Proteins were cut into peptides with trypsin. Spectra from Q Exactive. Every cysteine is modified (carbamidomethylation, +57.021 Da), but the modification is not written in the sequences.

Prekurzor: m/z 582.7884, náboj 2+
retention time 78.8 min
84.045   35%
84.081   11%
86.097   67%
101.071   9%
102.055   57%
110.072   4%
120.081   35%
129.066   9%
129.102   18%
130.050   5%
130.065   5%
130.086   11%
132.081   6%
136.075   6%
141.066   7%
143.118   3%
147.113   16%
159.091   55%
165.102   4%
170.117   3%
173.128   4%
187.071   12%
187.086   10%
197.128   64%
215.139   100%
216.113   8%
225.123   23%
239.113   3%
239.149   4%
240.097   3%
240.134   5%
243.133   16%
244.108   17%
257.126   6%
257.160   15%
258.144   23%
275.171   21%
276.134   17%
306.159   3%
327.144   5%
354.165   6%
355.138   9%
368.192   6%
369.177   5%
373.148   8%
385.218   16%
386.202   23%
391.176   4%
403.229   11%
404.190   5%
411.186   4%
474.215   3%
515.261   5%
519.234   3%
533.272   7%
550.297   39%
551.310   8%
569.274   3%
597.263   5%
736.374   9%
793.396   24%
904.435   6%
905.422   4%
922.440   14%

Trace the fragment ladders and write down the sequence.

The precursor's neutral mass is 1163.562 Da, given m/z 582.7884 and charge 2+.

y ladder (C-terminus first), start = water + proton (19.018):
y1 147.113: +128.095 = K
y2 275.171: +128.058 = Q
y3 403.229: +128.058 = Q
y4 550.297: +147.068 = F
y5 736.374: +186.077 = W
y6 793.396: +57.022 = G
y7 922.440: +129.044 = E
From the final y ion to the full peptide (MH+): 242.13 = a mass that would fit E + L/I, or K + N

These steps get as far as [gap 242.13]EGWFQQK, leaving the gaps open.

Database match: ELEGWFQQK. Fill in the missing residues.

242.13 = EL (calculated 242.127)
Its calculated mass is 1163.561 Da, and the precursor gives 1163.562.

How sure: 99%
Ions assigned: 215.139 = a2; 86.097 = imm L/I; 102.055 = a1; 159.091 = imm W; 550.297 = y4; 84.045 = imm E-H2O; 120.081 = imm F; 793.396 = y6; 386.202 = y3-NH3; 258.144 = y2-NH3; 225.123 = b2-H2O; 275.171 = y2; 129.102 = y1-H2O; 276.134 = int. FQ; 244.108 = int. GW; 385.218 = y3-H2O; 243.133 = b2; 147.113 = y1; 257.160 = y2-H2O; 922.440 = y7; 187.071 = int. EG; 403.229 = y3; 84.081 = imm K-NH3; 130.086 = y1-NH3; 101.071 = imm Q; 736.374 = y5; 355.138 = int. EGW-H2O; 216.113 = int. GW-CO; 373.148 = int. EGW; 533.272 = y4-NH3; 904.435 = y7-H2O; 354.165 = b3-H2O; 257.126 = int. QQ; 404.190 = int. FQQ; 597.263 = b5-H2O; 411.186 = b4-H2O; 391.176 = int. GWF; 905.422 = y7-NH3; 519.234 = int. GWFQ